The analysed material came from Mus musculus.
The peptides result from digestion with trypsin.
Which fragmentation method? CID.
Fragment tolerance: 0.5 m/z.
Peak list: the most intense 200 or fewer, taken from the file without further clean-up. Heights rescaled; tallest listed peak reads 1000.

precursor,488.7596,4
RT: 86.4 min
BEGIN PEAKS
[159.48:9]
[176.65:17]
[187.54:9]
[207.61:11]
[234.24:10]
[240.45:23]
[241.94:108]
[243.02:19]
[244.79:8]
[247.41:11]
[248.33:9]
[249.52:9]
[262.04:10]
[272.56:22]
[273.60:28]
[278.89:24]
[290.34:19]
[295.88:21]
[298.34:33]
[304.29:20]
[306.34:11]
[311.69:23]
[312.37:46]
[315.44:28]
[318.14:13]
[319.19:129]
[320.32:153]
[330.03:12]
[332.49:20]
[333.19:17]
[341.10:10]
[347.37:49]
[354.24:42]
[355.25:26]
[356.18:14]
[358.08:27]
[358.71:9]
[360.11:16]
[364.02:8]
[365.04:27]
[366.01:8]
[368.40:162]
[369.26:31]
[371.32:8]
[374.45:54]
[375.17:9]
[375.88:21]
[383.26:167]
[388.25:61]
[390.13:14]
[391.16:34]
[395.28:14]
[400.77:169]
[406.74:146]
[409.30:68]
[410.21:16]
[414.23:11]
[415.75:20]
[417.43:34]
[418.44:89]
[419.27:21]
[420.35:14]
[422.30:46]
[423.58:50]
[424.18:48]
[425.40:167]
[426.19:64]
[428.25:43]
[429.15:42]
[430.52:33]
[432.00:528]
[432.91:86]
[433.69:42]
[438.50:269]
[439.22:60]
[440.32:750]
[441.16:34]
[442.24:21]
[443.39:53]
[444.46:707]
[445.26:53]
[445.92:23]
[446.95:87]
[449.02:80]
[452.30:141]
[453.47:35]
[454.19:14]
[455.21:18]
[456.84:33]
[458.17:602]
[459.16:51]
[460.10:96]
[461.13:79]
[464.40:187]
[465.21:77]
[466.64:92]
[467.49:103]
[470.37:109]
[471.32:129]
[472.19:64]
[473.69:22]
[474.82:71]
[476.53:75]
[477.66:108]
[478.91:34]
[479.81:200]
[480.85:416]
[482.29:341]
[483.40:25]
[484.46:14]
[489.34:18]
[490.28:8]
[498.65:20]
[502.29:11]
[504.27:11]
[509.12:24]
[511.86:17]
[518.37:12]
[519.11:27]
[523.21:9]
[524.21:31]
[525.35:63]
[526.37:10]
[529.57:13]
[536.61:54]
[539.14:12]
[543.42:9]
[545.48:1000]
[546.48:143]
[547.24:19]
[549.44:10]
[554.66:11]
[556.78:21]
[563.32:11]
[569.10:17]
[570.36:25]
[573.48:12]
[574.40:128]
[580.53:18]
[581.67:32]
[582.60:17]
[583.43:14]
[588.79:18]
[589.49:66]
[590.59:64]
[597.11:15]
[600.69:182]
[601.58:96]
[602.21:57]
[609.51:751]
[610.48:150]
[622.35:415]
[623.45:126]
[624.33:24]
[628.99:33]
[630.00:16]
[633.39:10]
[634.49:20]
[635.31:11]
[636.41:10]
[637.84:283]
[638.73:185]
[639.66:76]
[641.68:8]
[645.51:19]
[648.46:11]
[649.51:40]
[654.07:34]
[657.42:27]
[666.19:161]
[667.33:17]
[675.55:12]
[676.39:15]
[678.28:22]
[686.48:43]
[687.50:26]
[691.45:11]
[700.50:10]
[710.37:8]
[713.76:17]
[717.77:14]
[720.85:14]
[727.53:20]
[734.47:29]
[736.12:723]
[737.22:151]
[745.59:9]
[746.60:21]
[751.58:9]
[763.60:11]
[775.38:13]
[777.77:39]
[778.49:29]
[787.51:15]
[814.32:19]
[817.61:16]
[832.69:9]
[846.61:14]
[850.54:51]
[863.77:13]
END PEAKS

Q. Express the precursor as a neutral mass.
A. M = (m/z − 1.00728) × 4 = 1951.009 Da.

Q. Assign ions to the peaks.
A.
* 319.19 = y3
* 482.29 = y4
* 678.28 = y6
* 452.30 = y8++
* 545.48 = y9++
* 609.51 = y10++
* 406.74 = y10+++
* 666.19 = y11++
* 444.46 = y11+++
* 622.35 = b5
* 368.40 = b6++
* 458.17 = b11+++
* 736.12 = b12++
* 574.40 = b14+++
* 383.26 = b7-H3PO4++
* 425.40 = b4-H3PO4 or b11-H3PO4+++
* 637.84 = b10++ or b11-H3PO4++
* 464.40 = precursor-H3PO4++++
* 483.40 = y4 isotope
* 623.45 = b5 isotope

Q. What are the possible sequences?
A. KNS[Phospho]LVLQWKPPVYSGR
Confidence: 99%

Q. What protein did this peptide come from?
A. Myomesin-1 (Myom1, Q62234), residues 1034 to 1049.

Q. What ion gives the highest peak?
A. m/z 545.48 = y9++; the last 9 residues (WKPPVYSGR), charge 2+.

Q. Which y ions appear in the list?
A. y3, y4, y6, y8, y9, y10 and y11.

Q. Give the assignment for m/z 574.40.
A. The ion observed at m/z 574.40 is b14+++. It represents the first 14 residues (KNSLVLQWKPPVYS), charge 3+.